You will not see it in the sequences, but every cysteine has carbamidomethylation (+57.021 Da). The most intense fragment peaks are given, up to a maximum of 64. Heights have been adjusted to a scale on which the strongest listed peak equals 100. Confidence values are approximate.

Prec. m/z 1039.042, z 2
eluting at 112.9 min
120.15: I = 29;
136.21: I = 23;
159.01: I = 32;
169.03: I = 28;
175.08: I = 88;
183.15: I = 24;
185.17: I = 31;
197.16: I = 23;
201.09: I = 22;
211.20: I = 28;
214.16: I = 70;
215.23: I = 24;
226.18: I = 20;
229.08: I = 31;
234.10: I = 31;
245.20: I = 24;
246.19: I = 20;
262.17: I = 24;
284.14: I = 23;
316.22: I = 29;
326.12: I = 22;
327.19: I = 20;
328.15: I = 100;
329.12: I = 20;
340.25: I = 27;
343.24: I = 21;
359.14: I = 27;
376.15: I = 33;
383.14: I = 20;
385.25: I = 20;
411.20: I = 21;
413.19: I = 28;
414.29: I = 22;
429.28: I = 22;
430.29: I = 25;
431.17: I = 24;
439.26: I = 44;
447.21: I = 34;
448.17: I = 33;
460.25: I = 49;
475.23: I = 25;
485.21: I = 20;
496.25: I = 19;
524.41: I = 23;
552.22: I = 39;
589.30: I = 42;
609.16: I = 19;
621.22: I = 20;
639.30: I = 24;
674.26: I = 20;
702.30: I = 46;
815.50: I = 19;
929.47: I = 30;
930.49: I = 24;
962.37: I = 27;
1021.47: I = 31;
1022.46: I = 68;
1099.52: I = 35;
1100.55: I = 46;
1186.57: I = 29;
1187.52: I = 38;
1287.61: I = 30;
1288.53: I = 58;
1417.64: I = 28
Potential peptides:
1. VNNFWETSGLNILETLAR	firm
Modified residues: none
Molecular formula: C93H145N25O29
Matched intensity: 37%
Bond coverage: 13 of 17
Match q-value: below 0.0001
Order taken from the database: V1-N2, W5-E6, G9-L10, L16-A17
Matched peaks: 120.15 (Imm-F); 159.01 (Imm-W); 175.08 (y1); 197.16 (b2-17); 214.16 (b2); 229.08 (y2-17); 328.15 (b3); 359.14 (y3); 447.21 (a4); 460.25 (y4); 475.23 (b4); 589.30 (y5); 702.30 (y6); 815.50 (y7); 929.47 (y8); 1099.52 (y10); 1186.57 (y11); 1287.61 (y12)

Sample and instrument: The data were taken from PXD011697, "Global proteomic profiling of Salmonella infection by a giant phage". Sample: Salmonella phage SPN3US. Conditions of this sample: material: cells; medium: M9CA medium with glucose. Digestion enzyme: trypsin. Tandem mass spectra were obtained on Orbitrap Fusion Lumos. Fragment m/z values are accurate only to about 0.5.